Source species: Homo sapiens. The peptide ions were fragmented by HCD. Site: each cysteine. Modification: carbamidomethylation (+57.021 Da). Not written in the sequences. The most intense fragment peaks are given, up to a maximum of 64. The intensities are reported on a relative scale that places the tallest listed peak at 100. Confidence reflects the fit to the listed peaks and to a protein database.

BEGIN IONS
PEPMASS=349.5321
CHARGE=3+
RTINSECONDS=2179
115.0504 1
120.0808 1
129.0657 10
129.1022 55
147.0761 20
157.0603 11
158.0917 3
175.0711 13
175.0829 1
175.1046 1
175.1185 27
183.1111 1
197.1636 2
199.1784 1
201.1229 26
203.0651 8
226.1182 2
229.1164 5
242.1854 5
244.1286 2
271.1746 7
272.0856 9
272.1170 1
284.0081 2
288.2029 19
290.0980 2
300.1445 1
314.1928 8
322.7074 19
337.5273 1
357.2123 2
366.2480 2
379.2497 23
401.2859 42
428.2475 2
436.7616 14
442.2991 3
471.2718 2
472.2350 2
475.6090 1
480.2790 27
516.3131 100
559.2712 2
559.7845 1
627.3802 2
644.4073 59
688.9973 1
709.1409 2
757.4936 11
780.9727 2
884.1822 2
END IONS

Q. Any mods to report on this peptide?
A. No, nothing to report.

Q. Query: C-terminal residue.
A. R (arginine).

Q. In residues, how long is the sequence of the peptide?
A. It has 9 residues.

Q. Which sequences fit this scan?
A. SSDLKDLLR - 99%

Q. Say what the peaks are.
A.
147.08 a2
157.06 b2-H2O
158.09 y1-NH3
175.07 b2
175.12 y1
201.12 internal DL-CO
203.07 internal SD
229.12 internal DL
242.19 internal LK
244.13 internal KD
271.17 y2-NH3
272.09 b3-H2O
288.20 y2
290.10 b3
314.19 y5-NH3²⁺
322.71 y5²⁺
357.21 internal DLK
379.25 y6²⁺
401.29 y3
428.25 y7-NH3²⁺
436.76 y7²⁺
471.27 y8-H2O²⁺
480.28 y8²⁺
516.31 y4
627.38 y5-NH3
644.41 y5
757.49 y6